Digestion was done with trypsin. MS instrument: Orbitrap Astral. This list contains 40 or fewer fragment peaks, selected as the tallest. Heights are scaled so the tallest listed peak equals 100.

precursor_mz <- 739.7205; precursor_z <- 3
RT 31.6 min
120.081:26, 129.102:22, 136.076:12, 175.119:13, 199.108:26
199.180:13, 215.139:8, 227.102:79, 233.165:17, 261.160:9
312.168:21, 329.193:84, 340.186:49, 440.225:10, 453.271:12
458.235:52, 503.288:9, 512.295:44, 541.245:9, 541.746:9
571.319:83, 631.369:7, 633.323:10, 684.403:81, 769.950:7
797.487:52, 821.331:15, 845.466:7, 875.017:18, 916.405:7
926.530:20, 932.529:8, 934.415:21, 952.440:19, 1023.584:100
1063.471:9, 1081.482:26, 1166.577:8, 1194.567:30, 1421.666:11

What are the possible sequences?
* FLKEDFGDELPEIILEPGR	high, 99%

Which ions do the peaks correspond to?
120.081 F immonium, 175.119 y1, 199.108 int PE-CO, 227.102 int PE, 233.165 a2, 261.160 b2, 312.168 y3-NH3, 329.193 y3, 340.186 int ELP, 440.225 y4-H2O, 453.271 int LPEI, 458.235 y4, 503.288 y9-H2O^2+, 512.295 y9^2+, 541.245 b9^2+, 541.746 b9^2+ isotope, 571.319 y5, 633.323 b5, 684.403 y6, 797.487 y7, 926.530 y8, 952.440 b8, 1023.584 y9, 1063.471 b9-H2O, 1081.482 b9, 1166.577 a10, 1194.567 b10

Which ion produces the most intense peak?
m/z 1023.584 is y9: the last 9 residues (PEIILEPGR), charge 1+.